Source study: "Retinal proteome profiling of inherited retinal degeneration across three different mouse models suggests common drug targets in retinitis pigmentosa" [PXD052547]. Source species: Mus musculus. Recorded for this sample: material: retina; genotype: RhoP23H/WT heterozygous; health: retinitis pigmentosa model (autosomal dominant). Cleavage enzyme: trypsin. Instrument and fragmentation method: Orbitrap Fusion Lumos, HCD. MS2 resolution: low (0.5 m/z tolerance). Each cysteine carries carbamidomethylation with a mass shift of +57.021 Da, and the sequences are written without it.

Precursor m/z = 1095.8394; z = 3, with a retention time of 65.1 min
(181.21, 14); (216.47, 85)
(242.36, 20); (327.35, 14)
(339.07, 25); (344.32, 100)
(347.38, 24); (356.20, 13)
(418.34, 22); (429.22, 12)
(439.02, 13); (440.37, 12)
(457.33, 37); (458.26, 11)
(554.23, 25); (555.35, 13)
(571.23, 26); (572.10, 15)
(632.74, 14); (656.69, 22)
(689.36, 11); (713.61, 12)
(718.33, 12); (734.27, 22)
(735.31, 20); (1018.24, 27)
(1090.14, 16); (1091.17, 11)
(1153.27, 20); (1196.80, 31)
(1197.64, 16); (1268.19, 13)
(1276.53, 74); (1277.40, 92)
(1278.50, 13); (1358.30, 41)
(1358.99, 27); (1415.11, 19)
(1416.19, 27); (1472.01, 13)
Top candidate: SQQLNYCSTCAEIMATDGLHEN[Deamidated]ETLASLK, about even; SQQLNYCSTCAEIMATDGLHENETLASLK isolated at M+1, less likely; SQQLN[Deamidated]YCSTCAEIMATDGLHENETLASLK, less likely
Peaks accounted for under the best match: y3 = 347.38, y4 = 418.34, y8 2+ = 439.02, y21 2+ = 1153.27, y22 2+ = 1196.80, y23 2+ = 1276.53, y24 2+ = 1358.30, y25 2+ = 1415.11, y26 2+ = 1472.01, b2 = 216.47, b3 = 344.32, b4 = 457.33, b5 = 571.23, b6 = 734.27, y2-H2O = 242.36, b3-NH3 = 327.35, b4-NH3 = 440.37, b5-NH3 = 554.23, precursor-H2O 3+ = 1090.14, b4 isotope = 458.26